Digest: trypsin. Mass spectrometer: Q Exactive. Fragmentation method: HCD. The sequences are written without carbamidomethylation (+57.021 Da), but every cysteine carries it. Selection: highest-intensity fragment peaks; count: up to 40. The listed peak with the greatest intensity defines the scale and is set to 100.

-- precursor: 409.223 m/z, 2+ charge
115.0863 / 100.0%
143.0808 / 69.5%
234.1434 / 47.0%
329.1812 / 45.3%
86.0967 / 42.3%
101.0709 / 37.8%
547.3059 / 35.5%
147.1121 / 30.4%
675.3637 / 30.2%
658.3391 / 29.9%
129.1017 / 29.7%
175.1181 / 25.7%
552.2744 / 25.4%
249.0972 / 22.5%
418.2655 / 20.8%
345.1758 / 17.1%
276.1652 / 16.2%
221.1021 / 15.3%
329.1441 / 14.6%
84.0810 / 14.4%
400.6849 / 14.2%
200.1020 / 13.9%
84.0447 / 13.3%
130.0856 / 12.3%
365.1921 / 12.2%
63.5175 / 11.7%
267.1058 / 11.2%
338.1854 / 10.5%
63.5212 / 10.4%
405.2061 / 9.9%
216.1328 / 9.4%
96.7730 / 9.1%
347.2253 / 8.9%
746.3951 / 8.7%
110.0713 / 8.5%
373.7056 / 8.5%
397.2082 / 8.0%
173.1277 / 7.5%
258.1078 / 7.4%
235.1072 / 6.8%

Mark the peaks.
147.1121 [y1+ +K] | 234.1434 [y2+ +S] | 347.2253 [y3+ +I] | 418.2655 [y4+ +A] | 547.3059 [y5+ +E] | 675.3637 [y6+ +Q] | 338.1854 [y6++] | 746.3951 [y7+ +A] | 373.7056 [y7++] | 143.0808 [b2+ +AA] | 129.1017 [y1-H2O+] | 130.0856 [y1-NH3+] | 216.1328 [y2-H2O+] | 658.3391 [y6-NH3+] | 329.1812 [y6-H2O++] | 365.1921 [y7-NH3++] | 115.0863 [a2+] | 200.1020 [internal AQ] | 258.1078 [internal QE] | 329.1441 [internal AQE] | 84.0447 [imm(E-H2O)] | 84.0810 [imm(K-NH3)] | 86.0967 [imm(L/I)] | 101.0709 [imm(Q)]

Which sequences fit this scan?
AAQEAISK
Assignment confidence: 99%